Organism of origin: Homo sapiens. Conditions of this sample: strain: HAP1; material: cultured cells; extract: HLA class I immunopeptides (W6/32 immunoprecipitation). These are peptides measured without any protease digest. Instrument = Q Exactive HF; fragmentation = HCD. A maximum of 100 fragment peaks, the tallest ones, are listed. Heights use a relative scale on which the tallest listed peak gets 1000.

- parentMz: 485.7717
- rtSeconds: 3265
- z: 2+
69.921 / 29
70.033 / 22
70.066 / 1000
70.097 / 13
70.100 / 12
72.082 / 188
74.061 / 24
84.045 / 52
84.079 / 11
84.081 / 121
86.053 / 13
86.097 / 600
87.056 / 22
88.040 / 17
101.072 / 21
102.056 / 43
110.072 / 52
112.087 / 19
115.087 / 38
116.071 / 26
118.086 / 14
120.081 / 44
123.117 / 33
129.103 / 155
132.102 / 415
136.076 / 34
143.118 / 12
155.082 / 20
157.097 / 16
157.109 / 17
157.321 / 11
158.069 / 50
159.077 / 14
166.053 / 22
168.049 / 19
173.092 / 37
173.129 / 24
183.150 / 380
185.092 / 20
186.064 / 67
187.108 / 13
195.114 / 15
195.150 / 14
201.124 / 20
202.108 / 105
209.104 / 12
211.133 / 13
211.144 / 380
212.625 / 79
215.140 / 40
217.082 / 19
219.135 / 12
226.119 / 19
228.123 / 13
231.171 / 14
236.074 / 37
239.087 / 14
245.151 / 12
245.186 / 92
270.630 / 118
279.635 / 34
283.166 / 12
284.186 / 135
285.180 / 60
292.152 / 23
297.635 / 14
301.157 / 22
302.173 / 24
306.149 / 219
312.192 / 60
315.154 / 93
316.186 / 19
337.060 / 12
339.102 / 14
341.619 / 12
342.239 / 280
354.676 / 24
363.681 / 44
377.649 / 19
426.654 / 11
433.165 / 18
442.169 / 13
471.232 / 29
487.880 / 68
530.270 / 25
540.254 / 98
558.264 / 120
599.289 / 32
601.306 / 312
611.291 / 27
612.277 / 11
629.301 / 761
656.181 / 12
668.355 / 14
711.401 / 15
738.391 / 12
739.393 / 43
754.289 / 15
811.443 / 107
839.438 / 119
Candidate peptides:
1. REGQSAPLL	0.99
Modified residues: none | Precursor error: +4.6 ppm | Intensity explained: 70% | Source protein: BBSome complex member BBS1 (BBS1, Q8NFJ9) | Position in protein: 570-578
Labelled peaks: y1 = 132.10; y2 = 245.19; y3 = 342.24; b4 = 471.23; b5 = 558.26; b5^2+ = 279.64; b6 = 629.30; b6^2+ = 315.15; b7^2+ = 363.68; b8 = 839.44; b5-H2O = 540.25; b5-H2O^2+ = 270.63; b6-H2O = 611.29; b6-NH3 = 612.28; b6-H2O^2+ = 306.15; b7-H2O^2+ = 354.68; a5 = 530.27; a6 = 601.31; a8 = 811.44; internal SA = 159.08; internal PL-CO = 183.15; internal PL = 211.14; P immonium = 70.07; E-H2O immonium = 84.05; L/I immonium = 86.10; Q immonium = 101.07; E immonium = 102.06; R-NH3 immonium = 112.09